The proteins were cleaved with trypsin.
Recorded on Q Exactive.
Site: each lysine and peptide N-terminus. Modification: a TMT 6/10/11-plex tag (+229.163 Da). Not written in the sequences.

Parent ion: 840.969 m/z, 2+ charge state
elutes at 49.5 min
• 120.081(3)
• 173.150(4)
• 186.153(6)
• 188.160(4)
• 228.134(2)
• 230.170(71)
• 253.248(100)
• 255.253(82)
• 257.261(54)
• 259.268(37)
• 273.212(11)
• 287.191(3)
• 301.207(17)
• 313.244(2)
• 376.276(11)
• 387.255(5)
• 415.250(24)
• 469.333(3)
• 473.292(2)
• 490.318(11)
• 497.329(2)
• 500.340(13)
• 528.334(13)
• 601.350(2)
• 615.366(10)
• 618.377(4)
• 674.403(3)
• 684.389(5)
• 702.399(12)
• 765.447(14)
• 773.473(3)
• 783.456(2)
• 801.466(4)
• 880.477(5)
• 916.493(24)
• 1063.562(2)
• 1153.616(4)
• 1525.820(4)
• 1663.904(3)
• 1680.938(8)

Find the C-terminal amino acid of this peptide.
Lysine, K.

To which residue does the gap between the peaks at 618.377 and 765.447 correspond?
Taking the difference yields 147.070, in agreement with phenylalanine (F), residue mass 147.068.

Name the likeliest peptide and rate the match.
1. ANLSSVDFQNK | 99%

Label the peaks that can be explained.
  120.081 immonium F
  230.170 cleaved tag
  273.212 a1
  301.207 b1
  376.276 y1
  387.255 a2
  415.250 b2
  473.292 y2-NH3
  490.318 y2
  500.340 a3
  528.334 b3
  601.350 y3-NH3
  615.366 b4
  618.377 y3
  674.403 a5
  684.389 b5-H2O
  702.399 b5
  765.447 y4
  773.473 a6
  783.456 b6-H2O
  801.466 b6
  880.477 y5
  916.493 b7
  1063.562 b8
  1680.938 precursor